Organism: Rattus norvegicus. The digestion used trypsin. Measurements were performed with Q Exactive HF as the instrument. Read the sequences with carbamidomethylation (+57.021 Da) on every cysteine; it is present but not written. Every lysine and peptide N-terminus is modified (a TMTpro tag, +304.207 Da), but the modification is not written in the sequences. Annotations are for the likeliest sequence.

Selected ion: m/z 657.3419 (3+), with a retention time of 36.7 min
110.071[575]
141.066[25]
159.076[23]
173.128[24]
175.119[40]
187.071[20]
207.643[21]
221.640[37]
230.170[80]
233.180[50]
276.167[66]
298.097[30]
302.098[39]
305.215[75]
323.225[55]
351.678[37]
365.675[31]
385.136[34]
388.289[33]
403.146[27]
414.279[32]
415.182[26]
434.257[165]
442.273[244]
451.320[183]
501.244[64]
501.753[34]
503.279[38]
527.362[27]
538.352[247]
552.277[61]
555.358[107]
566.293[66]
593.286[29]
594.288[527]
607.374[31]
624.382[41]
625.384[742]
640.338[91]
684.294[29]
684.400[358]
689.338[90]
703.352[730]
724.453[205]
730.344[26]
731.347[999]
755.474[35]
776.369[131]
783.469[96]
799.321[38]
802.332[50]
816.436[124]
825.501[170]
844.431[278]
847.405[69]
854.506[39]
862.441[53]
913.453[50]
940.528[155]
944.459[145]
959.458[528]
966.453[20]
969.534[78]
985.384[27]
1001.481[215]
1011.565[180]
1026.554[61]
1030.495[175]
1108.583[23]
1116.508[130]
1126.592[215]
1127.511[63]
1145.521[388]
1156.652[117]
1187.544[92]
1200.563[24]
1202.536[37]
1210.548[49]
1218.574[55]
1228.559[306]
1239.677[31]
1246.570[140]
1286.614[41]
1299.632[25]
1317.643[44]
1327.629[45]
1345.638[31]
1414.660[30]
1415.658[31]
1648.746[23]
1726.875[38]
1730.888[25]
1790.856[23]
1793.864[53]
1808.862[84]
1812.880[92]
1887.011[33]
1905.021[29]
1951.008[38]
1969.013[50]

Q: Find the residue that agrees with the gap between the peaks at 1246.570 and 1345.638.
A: The gap amounts to 99.068; the matching residue is valine (V) at residue mass 99.068.

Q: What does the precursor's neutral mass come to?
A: From (m/z − 1.00728) × 3 we get 1969.004 Da.

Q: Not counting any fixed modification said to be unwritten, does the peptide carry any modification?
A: Reportable modification: yes; deamidation on N5.

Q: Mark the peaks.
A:
imm H: 110.07
N(+0.98)A-CO internal: 159.08
N(+0.98)A internal: 187.07
CH internal: 298.10
N(+0.98)AD internal: 302.10
tag ion: 305.22
N(+0.98)ADT internal: 403.15
LN(+0.98)AD internal: 415.18
b1: 434.26
y1: 451.32
y2: 538.35
a2: 566.29
b2: 594.29
y3-H2O: 607.37
y3: 625.38
a3: 703.35
y4: 724.45
b3: 731.35
a4: 816.44
y5: 825.50
b4: 844.43
y6: 940.53
b5: 959.46
y7: 1011.57
b6: 1030.50
y8-H2O: 1108.58
y8: 1126.59
b7-H2O: 1127.51
b7: 1145.52
a8: 1218.57
b8-H2O: 1228.56
y9: 1239.68
b8: 1246.57
a9: 1317.64
b9-H2O: 1327.63
b9: 1345.64
b10-H2O: 1414.66
b10-H2O isotope: 1415.66

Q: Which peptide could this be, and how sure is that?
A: ECHLN(+0.98)ADTVSSK [very high, 99%]

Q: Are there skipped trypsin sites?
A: There are none.

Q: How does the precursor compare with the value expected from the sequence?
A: The theoretical m/z is 657.3430, which gives an error of -1.7 ppm.

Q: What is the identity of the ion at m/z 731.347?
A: The peak at m/z 731.347 is assigned to b3, which represents the first 3 residues (ECH), charge 1+.